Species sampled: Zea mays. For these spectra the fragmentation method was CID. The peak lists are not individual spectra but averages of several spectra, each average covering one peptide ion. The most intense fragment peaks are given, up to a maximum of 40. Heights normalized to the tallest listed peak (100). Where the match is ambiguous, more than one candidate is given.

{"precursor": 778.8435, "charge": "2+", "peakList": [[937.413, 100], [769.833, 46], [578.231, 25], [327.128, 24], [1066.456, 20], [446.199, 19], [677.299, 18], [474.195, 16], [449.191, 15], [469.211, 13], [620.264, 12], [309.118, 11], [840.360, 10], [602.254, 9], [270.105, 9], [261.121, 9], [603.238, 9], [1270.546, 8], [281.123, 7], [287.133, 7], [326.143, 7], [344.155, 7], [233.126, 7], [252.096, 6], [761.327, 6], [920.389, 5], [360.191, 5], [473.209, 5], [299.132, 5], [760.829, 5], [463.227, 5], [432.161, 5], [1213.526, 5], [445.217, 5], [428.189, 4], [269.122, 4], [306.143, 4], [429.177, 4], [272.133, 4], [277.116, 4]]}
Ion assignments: 449.191 [y3 +C[Carbamidomethyl]NR], 578.231 [y4 +E], 677.299 [y5 +V], 840.360 [y6 +Y], 937.413 [y7 +P], 469.211 [y7^2], 1066.456 [y8 +E], 1213.526 [y9 +F], 1270.546 [y10 +G], 287.133 [b3 +QGT], 344.155 [b4 +G], 620.264 [b6 +FE], 272.133 [y2-NH3], 432.161 [y3-NH3], 920.389 [y7-NH3], 269.122 [b3-H2O], 270.105 [b3-NH3], 326.143 [b4-H2O], 327.128 [b4-NH3], 473.209 [b5-H2O], 474.195 [b5-NH3], 602.254 [b6-H2O], 603.238 [b6-NH3], 769.833 [p-H2O^2], 233.126 [int(PY-CO)], 261.121 [int(PY)], 277.116 [int(FE)], 306.143 [int(TGF)], 360.191 [int(PYV)]
Proposed sequence: QGTGFEPYVEC[Carbamidomethyl]NR
Probability correct: 0.99
Calculated mass: 1555.6725 Da
Backbone bonds with an ion: 8 of 12